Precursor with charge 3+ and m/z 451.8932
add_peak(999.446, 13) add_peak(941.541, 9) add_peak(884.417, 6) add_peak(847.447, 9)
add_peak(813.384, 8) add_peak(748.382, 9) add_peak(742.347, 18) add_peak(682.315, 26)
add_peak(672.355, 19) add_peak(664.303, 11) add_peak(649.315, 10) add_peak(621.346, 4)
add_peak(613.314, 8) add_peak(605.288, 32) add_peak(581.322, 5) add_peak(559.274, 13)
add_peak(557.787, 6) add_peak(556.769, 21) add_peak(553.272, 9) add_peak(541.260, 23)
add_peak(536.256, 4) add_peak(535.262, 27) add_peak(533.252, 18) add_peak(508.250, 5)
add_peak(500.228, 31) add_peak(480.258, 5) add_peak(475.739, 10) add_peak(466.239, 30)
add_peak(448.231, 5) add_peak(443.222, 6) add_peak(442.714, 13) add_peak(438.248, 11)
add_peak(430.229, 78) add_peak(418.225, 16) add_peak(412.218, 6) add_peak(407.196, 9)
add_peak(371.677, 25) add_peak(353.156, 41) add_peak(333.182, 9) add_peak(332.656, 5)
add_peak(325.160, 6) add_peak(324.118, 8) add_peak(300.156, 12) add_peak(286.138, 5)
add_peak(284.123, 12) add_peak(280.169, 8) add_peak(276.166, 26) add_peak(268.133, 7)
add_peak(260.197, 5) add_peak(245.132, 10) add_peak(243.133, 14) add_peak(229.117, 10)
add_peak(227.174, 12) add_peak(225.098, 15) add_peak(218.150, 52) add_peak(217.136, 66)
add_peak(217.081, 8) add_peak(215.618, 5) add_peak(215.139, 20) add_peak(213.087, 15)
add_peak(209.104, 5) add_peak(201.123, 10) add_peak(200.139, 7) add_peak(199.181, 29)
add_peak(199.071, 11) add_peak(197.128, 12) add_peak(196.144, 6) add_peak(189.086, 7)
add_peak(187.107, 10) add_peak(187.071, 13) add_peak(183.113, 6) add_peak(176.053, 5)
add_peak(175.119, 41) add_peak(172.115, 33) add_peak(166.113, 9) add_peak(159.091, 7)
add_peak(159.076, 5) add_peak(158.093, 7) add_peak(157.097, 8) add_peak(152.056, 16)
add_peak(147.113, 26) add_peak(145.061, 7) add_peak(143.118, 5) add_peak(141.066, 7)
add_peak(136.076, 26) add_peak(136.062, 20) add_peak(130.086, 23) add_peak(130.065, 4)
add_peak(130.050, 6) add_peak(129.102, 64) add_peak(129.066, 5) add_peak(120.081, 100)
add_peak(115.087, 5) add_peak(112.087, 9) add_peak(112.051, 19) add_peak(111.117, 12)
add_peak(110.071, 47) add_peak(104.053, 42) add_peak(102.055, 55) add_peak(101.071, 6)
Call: HSGALSELEPDAK
Probability: 99%
Other contenders: none in contention
Elemental formula: C57H92N16O22 | Theoretical neutral mass: 1352.6572 Da | Matched intensity: 38% | Backbone bonds with an ion: 9 of 12 | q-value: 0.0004 | Protein's organism: Caulobacter vibrioides | Measured neutral mass: 1352.658 Da | Order not shown by the fragments: H1-S2, G3-A4, P10-D11
Annotated peaks:
102.055: E immonium
110.071: H immonium
129.102: y1-H2O+
130.086: y1-NH3+
147.113: y1+
200.139: y2-H2O+
201.123: y2-NH3+
215.618: y4++
218.150: y2+
225.098: b2+
268.133: b6-H2O++
284.123: PDA internal
325.160: a4+
332.656: b7-H2O++
353.156: b4+
412.218: y4-H2O+
430.229: y4+
438.248: a5+
448.231: b5-H2O+
466.239: b5+
535.262: b6-H2O+
541.260: y5-H2O+
553.272: b6+
559.274: y5+
664.303: b7-H2O+
672.355: y6+
682.315: b7+

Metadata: Sample from Caulobacter vibrioides NA1000. Sample conditions: strain: NA1000; material: cells; genotype: wild type; time: exponential phase; medium: PYE; extract: SCX fraction, IMAC phosphopeptide enrichment. Enzyme: trypsin. The instrument in this experiment was Q Exactive; ions were fragmented by HCD.